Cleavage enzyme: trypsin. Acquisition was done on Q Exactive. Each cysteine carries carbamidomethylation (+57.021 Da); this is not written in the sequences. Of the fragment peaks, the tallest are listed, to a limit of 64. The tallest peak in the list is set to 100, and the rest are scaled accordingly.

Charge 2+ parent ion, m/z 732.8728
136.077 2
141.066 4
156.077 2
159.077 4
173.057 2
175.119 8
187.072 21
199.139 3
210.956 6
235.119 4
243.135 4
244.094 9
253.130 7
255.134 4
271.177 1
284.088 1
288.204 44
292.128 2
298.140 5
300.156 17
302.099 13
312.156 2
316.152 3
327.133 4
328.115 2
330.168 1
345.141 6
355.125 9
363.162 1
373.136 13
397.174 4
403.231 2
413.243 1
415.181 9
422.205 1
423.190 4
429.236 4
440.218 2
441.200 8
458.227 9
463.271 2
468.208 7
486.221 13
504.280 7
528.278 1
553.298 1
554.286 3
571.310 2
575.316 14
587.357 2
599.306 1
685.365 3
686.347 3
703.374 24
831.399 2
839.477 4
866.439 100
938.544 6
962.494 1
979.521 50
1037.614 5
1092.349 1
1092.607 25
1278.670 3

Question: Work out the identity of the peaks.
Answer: 175.119 y1, 288.204 y2, 403.231 y3, 504.280 y4, 575.316 y5, 703.374 y6, 866.439 y7, 979.521 y8, 1092.607 y9, 1278.670 y11, 187.072 b2, 244.094 b3, 373.136 b4, 486.221 b5, 599.306 b6, 271.177 y2-NH3, 685.365 y6-H2O, 686.347 y6-NH3, 962.494 y8-NH3, 355.125 b4-H2O, 468.208 b5-H2O, 159.077 a2, 345.141 a4, 458.227 a5, 571.310 a6, 173.057 internal DG, 243.135 internal EL, 284.088 internal DGE-H2O, 292.128 internal YQ, 300.156 internal GEL, 302.099 internal DGE, 312.156 internal TDL-H2O, 330.168 internal TDL, 413.243 internal GELI, 415.181 internal DGEL, 136.077 immonium Y

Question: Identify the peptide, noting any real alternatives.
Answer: ADGELIYQATDLR
How sure: almost certain
Not ruled out: none

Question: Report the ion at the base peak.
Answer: It is y7 at m/z 866.439: the last 7 residues (YQATDLR), charge 1+.